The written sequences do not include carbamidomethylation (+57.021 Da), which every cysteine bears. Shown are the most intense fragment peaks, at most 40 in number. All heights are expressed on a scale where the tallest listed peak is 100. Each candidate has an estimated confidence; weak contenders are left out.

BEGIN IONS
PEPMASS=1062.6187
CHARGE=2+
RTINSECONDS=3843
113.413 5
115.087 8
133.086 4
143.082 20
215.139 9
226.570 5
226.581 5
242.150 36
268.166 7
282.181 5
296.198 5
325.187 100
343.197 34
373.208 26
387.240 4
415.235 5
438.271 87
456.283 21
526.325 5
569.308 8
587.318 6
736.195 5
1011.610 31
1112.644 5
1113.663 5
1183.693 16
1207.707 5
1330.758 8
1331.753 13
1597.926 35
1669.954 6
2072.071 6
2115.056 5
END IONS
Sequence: [+43.0058]-VVTIAPGLFATPLLTTLPEK
Probability correct: 0.90
Modifications: carbamylation on the N-terminus; Molecular formula: C100H166N22O28; Monoisotopic mass: 2123.2242 Da; Explained intensity: 85%; Bond coverage: 10 of 19; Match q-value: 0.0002; From protein: 3-hydroxyacyl-CoA dehydrogenase type-2 (Hsd17b10, O08756); Protein's organism: Mus musculus; Measured neutral mass: 2123.223 Da
Fragment annotation: 373.208: y3 | 1011.610: y9 | 1112.644: y10 | 1183.693: y11 | 1330.758: y12 | 1597.926: y15 | 143.082: b1 | 242.150: b2 | 343.197: b3 | 456.283: b4 | 325.187: b3-H2O | 438.271: b4-H2O | 115.087: a1 | 215.139: int TI | 268.166: int PGL | 282.181: int IAP | 415.235: int PGLF | 526.325: int PLLTT | 587.318: int PGLFAT

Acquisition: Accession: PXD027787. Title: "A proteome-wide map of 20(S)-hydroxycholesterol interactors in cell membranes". The sample was prepared from Mus musculus. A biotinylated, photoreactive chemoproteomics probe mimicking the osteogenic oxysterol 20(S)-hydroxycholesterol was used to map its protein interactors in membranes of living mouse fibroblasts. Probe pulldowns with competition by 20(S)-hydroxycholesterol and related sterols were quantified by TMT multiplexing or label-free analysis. Sample details: strain: NIH3T3; material: cell lysate; extract: biotinylated 20(S)-hydroxycholesterol probe pulldown. Proteolysis was carried out with trypsin. Fragmentation was done with HCD.